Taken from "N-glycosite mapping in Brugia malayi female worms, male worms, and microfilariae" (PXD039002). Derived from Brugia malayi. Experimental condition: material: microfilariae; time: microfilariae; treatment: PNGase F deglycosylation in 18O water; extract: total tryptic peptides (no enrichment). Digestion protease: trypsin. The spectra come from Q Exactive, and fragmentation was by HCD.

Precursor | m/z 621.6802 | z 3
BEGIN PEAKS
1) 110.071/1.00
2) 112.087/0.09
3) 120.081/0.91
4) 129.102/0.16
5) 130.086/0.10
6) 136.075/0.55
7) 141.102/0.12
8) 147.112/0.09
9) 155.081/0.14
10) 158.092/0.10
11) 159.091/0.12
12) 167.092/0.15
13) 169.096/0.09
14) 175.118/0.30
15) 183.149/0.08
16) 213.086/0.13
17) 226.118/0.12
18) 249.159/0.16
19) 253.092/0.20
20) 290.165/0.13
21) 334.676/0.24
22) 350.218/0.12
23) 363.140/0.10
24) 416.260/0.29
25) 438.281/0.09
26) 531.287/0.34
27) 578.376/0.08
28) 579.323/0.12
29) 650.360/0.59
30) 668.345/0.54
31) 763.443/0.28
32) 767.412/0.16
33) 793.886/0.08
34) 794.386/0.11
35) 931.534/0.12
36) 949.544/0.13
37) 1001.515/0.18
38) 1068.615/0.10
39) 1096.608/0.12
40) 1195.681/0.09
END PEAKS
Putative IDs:
1. APLRPDIVSFVHDQIR - 99%
Monoisotopic mass: 1862.0163 Da | Bond coverage: 11 of 15 | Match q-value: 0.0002 | Neutral mass: 1862.019 Da
Peak identities: immonium H = 110.071, immonium F = 120.081, b6 = 650.360, y5 = 668.345, y4 = 531.287, y1 = 175.118, y3 = 416.260, b7 = 763.443, y5²⁺ = 334.676, internal HD = 253.092, y8 = 1001.515, y6 = 767.412, internal PD = 213.086, b9 = 949.544, a2 = 141.102, b9-H2O = 931.534, internal PLRPD = 579.323, b10 = 1096.608, a10 = 1068.615, y1-NH3 = 158.092, b2 = 169.096, b11 = 1195.681, immonium R-NH3 = 112.087, b4 = 438.281